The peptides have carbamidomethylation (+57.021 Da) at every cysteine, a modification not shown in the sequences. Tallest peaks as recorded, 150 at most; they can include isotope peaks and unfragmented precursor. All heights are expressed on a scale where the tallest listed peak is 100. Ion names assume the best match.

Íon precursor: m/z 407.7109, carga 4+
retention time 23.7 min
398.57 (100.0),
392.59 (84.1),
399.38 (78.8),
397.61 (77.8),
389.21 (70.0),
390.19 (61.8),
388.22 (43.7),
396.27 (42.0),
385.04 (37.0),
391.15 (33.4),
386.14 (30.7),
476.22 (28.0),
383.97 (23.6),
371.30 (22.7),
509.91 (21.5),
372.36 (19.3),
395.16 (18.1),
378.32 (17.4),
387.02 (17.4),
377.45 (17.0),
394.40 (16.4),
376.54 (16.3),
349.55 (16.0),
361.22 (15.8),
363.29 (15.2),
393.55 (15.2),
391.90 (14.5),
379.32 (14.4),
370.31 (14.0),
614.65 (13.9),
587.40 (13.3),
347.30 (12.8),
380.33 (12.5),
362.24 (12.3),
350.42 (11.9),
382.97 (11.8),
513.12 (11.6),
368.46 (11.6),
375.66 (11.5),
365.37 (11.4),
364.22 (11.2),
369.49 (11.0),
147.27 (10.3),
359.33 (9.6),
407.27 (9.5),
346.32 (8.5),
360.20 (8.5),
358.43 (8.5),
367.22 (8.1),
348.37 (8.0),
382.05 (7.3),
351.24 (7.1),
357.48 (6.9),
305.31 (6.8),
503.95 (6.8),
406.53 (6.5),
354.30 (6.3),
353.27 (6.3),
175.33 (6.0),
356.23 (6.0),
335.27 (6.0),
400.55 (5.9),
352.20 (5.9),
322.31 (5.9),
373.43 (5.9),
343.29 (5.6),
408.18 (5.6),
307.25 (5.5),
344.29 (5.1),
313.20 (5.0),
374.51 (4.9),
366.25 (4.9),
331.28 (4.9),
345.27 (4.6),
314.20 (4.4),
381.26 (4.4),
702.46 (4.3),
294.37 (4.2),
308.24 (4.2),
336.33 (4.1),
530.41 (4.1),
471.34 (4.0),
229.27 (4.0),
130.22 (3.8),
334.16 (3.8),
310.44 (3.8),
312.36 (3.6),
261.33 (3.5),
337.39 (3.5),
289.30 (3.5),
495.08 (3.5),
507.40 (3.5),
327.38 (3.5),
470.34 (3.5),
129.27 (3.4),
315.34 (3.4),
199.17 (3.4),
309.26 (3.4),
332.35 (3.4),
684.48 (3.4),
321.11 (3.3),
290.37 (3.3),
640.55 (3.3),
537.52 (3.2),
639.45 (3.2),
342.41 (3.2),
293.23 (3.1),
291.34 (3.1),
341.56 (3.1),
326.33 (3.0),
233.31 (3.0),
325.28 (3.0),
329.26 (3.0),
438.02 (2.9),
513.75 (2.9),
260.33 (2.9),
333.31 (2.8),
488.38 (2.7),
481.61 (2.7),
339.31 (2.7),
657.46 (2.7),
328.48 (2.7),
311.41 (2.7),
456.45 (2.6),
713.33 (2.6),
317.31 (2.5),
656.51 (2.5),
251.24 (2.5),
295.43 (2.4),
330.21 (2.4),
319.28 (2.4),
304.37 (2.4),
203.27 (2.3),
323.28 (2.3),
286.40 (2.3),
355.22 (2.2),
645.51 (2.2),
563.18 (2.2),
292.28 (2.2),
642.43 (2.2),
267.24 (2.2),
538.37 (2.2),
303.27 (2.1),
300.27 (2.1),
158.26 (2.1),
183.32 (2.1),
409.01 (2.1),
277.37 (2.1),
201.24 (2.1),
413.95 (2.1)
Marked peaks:
mz,ion
147.27,y1
359.33,y3
587.40,y5
Proposed peptides:
1. [-17.0265]-QAQSPSGVSSEVEVLK (prob. 45%)
Observed mass: 1626.814 Da

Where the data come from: The sample is from Homo sapiens. Conditions of this sample: material: carotid atherosclerotic plaque tissue; clinical group: carotid atherosclerosis; method: SDS-PAGE in-gel tryptic digest, label-free LC-MS/MS; fraction: gel band 2. Peptides were generated by digestion with trypsin. Fragmentation used: CID. MS2 resolution: low (0.5 m/z tolerance).